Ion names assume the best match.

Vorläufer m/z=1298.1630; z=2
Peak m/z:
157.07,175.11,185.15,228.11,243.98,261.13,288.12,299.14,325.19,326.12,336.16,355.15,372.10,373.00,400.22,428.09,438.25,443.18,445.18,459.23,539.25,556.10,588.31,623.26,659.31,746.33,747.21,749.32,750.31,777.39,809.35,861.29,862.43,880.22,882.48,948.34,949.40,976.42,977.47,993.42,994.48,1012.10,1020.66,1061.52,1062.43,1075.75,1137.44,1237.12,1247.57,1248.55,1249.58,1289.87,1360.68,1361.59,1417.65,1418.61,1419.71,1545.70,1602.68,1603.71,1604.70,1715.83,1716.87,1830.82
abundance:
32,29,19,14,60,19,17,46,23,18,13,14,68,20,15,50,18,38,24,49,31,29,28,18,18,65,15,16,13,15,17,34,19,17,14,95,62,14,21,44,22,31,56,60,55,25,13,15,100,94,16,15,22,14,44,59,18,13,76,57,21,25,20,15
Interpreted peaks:
  175.11 y1 +R
  288.12 y2 +L
  459.23 y4 +GN
  588.31 y5 +E
  659.31 y6 +A
  746.33 y7 +S
  861.29 y8 +D
  948.34 y9 +S
  1061.52 y10 +L
  1247.57 y11 +W
  1360.68 y12 +I
  1417.65 y13 +G
  1545.70 y14 +Q
  1602.68 y15 +G
  1715.83 y16 +L
  1020.66 y19²⁺ +PLN
  185.15 b2 +AI
  299.14 b3 +N
  428.09 b4 +E
  556.10 b5 +Q
  993.42 b9
  539.25 b5-NH3
  749.32 b7-NH3
  976.42 b9-NH3
  400.22 a4
  157.07 a2 or y1-H2O
  1289.87 precursor-NH3²⁺
  747.21 y7 13C
  949.40 y9 13C
  994.48 b9 13C
  1248.55 y11 13C
  1361.59 y12 13C
  1603.71 y15 13C
Proposed sequence: AINEQPLNLGQGIWLSDSAEGNLR [0.99]
Formula: C112H179N33O38
Precursor mass error: +1.0 ppm
Residues the ladder does not order: A1-I2, P6-N8, G21-N22

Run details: Protein digestion was performed with trypsin. Instrument: Orbitrap Fusion (fragmentation by HCD). Fragment tolerance: 0.5 m/z.